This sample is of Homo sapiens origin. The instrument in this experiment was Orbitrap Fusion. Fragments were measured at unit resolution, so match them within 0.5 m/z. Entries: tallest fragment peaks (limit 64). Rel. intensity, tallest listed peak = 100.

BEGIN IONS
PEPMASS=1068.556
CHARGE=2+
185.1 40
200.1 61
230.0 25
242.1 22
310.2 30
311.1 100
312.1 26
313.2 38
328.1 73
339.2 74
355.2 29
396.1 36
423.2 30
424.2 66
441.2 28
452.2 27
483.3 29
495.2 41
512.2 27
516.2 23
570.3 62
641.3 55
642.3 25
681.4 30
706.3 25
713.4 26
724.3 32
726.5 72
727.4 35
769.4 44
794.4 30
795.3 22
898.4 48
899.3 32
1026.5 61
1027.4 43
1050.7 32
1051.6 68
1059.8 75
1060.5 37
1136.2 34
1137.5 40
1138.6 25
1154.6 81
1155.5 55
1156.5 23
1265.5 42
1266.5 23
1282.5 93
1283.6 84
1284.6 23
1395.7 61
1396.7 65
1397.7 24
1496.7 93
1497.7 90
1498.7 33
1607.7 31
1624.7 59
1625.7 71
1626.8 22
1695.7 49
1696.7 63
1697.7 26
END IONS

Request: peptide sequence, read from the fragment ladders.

For the precursor at m/z 1068.556 in charge state 2+, the neutral mass is 2135.097 Da.

In the y series, reading runs from the C-terminus and begins at water plus a proton (19.018):
y 185.1: +166.1 = a gap (residues unknown)
y 355.2: +170.1 = possibly A + V, or G + L/I (order not shown)
y 483.3: +128.1 = K/Q
y 570.3: +87.0 = S
y 641.3: +71.0 = A
y 769.4: +128.1 = K/Q
y 898.4: +129.0 = E
y 1026.5: +128.1 = K/Q
y 1154.6: +128.1 = K/Q
y 1282.5: +127.9 = K/Q
y 1395.7: +113.2 = L/I
y 1496.7: +101.0 = T
y 1624.7: +128.0 = K/Q
y 1695.7: +71.0 = A
Delta (MH+ - last y): 440.4 = a gap (residues unknown)

b ladder from the N-terminus, baseline proton = 1.007:
b2 200.1: +199.1 = possibly A + K/Q (order not shown)
b3 328.1: +128.0 = K/Q
b4 441.2: +113.1 = L/I
b5 512.2: +71.0 = A

These singly charged ions give only part of the sequence: (199.1 Da)(K/Q)LA(K/Q)TL(K/Q)(K/Q)(K/Q)E(K/Q)AS(K/Q)(170.1 Da)(166.1 Da). I and L are not distinguished.

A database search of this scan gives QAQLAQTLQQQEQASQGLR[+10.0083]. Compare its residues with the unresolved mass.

QA weighs 199.096, for the gap of 199.1.
GL weighs 170.106, for the gap of 170.1.
R[+10.0083] weighs 166.109, for the gap of 166.1.
The peptide's calculated mass is 2135.096 Da.

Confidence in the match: 0.99
Fragment assignments:
- 185.1: y(1)
- 200.1: b(2)
- 310.2: b(3)-H2O
- 311.1: b(3)-NH3
- 328.1: b(3)
- 355.2: y(3)
- 423.2: b(4)-H2O
- 424.2: b(4)-NH3
- 441.2: b(4)
- 483.3: y(4)
- 495.2: b(5)-NH3
- 512.2: b(5)
- 570.3: y(5)
- 641.3: y(6)
- 642.3: y(6) M+1
- 713.4: a(7)
- 724.3: b(7)-NH3
- 769.4: y(7)
- 898.4: y(8)
- 899.3: y(8) M+1
- 1026.5: y(9)
- 1027.4: y(9) M+1
- 1059.8: p-H2O^2
- 1154.6: y(10)
- 1155.5: y(10) M+1
- 1282.5: y(11)
- 1283.6: y(11) M+1
- 1395.7: y(12)
- 1396.7: y(12) M+1
- 1496.7: y(13)
- 1497.7: y(13) M+1
- 1624.7: y(14)
- 1625.7: y(14) M+1
- 1695.7: y(15)
- 1696.7: y(15) M+1